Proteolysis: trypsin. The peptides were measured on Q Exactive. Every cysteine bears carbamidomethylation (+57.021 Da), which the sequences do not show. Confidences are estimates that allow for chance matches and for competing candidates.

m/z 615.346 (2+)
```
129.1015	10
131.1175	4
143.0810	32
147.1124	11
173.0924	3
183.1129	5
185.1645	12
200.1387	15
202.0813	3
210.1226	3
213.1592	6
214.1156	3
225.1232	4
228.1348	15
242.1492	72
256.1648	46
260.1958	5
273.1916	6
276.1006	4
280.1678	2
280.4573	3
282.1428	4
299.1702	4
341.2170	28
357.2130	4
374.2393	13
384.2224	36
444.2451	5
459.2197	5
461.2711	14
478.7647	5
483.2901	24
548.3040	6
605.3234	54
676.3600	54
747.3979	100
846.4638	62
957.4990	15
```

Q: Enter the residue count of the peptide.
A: Residues: 12.

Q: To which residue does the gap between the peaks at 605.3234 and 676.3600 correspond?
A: Taking the difference yields 71.0366, in agreement with alanine (A), residue mass 71.0371.

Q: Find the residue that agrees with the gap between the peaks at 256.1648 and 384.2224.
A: Here the gap is 128.0576, a match for glutamine (Q) with its residue mass of 128.0586.

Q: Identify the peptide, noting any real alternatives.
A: [+43.0058]-VIQVAAGSSNLK
Match confidence: highly likely, 90%

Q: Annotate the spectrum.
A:
mz,ion
147.1124,y1
260.1958,y2
374.2393,y3
461.2711,y4
548.3040,y5
605.3234,y6
676.3600,y7
747.3979,y8
846.4638,y9
143.0810,b1
256.1648,b2
384.2224,b3
483.2901,b4
129.1015,y1-H2O
357.2130,y3-NH3
444.2451,y4-NH3
957.4990,y10-NH3
478.7647,y10-H2O++
200.1387,int QV-CO
202.0813,int SN
228.1348,int QV
242.1492,int IQ
299.1702,int QVA
341.2170,int IQV